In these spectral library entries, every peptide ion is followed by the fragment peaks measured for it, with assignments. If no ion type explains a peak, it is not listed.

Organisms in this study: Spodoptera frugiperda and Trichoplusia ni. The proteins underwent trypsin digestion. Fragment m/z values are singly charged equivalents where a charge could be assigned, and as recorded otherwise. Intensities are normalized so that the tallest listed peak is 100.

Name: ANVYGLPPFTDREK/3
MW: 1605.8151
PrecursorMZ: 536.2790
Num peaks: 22
129.103 2 y1-H2O
136.076 2 imm. Y
158.093 1 a2
169.061 4 b2-NH3
186.088 18 b2
221.092 2 internal-YG
235.144 1 internal-VY-CO
263.139 1 internal-VY
285.156 4 b3
320.161 4 internal-VYG
334.177 1 internal-YGL
432.261 1 y3
486.254 2 y8-H2O²⁺
648.330 2 y5
795.401 3 y6
874.441 1 y7-H2O
892.453 26 y7
972.488 3 y8-NH3
989.506 100 y8
1159.612 5 y10
1322.674 7 y11
1421.736 1 y12
How sure: 99%